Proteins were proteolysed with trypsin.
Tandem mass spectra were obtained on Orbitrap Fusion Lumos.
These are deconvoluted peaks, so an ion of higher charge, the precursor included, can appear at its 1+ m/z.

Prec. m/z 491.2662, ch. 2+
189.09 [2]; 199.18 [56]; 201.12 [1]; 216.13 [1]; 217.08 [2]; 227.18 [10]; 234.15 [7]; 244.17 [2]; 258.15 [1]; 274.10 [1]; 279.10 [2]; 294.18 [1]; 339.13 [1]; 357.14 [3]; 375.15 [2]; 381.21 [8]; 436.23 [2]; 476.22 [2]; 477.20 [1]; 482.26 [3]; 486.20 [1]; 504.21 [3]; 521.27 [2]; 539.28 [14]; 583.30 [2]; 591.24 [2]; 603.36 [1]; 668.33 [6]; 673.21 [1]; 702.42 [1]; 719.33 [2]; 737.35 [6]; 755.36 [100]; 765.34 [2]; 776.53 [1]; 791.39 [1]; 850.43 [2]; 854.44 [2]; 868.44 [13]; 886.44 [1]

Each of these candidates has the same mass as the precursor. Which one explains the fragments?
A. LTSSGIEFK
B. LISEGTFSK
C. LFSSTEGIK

It's B: LISEGTFSK. Matched b and y ions: 2 for A, 8 for B and 1 for C.

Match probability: 99%
Interpreted peaks: 755.36 [y7], 199.18 [a2], 539.28 [y5], 868.44 [y8], 227.18 [b2], 381.21 [y3], 234.15 [y2], 737.35 [y7-H2O], 668.33 [y6], 482.26 [y4], 375.15 [int(SEGT)], 217.08 [int(SE)], 521.27 [y5-H2O], 189.09 [int(SE-CO)], 850.43 [y8-H2O], 216.13 [y2-H2O], 274.10 [int(SEG)], 201.12 [int(IS)]